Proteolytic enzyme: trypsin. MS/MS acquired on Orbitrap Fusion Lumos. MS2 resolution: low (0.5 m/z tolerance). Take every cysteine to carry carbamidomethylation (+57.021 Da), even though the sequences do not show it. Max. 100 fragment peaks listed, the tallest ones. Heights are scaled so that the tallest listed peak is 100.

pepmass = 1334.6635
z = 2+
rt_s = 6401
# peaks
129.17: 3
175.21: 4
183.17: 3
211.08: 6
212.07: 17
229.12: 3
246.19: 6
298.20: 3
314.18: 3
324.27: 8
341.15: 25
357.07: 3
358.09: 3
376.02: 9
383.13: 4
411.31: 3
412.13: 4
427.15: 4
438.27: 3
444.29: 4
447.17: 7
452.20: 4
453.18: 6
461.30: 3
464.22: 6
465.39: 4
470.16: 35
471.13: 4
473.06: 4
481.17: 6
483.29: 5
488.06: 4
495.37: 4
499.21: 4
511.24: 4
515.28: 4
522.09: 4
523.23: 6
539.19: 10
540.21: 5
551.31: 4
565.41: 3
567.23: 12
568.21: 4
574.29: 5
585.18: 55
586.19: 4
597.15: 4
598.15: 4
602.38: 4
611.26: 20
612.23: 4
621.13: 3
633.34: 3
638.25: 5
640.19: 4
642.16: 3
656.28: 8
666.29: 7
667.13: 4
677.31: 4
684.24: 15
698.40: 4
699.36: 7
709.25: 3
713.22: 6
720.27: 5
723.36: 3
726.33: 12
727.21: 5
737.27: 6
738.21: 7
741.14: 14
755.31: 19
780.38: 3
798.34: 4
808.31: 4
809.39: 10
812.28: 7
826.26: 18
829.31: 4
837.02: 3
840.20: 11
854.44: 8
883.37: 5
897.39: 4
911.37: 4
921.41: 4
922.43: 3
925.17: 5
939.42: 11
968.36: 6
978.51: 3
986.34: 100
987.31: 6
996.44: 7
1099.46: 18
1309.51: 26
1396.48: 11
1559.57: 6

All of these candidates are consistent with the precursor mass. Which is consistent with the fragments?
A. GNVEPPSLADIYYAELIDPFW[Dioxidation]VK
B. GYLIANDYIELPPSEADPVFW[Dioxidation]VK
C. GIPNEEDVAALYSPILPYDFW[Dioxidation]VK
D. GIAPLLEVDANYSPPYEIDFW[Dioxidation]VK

C fits best.

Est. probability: 0.90
Ions assigned:
229.12: y2-NH3+
246.19: y2+
447.17: y3-NH3+
464.22: y3+
483.29: a5+
511.24: b5+
611.26: y4+
640.19: b6+
709.25: y5-NH3+
726.33: y5+
737.27: b7-H2O+
738.21: b7-NH3+
755.31: b7+
826.26: a8+
854.44: b8+
897.39: a9+
978.51: b10-H2O+
986.34: y7+
987.31: y7+ isotope
996.44: b10+
1099.46: y8+
1309.51: y10+
1396.48: y11+
1559.57: y12+